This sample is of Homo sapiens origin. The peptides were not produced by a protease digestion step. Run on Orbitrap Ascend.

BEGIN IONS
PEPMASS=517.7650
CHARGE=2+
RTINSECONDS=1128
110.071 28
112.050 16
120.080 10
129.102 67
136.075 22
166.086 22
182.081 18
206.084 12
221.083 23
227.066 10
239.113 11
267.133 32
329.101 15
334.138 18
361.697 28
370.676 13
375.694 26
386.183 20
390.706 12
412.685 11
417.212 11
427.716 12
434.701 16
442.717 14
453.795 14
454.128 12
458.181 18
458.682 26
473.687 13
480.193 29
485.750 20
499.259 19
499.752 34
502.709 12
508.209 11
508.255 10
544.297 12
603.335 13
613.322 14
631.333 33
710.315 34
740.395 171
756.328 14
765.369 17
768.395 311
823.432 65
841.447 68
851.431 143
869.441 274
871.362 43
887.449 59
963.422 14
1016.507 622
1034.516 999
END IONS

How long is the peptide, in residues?
Peptide length = 9 residues.

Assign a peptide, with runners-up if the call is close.
RKGMASHTF (prob. 98%)

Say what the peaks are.
110.071 [immonium H], 120.080 [immonium F], 166.086 [y1], 267.133 [y2], 375.694 [b7-H2O++], 386.183 [y3-H2O], 544.297 [b5], 603.335 [a6], 613.322 [b6-H2O], 631.333 [b6], 740.395 [a7], 768.395 [b7], 841.447 [a8], 851.431 [b8-H2O], 869.441 [b8], 1034.516 [p]

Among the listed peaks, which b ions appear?
b5, b6, b7 and b8.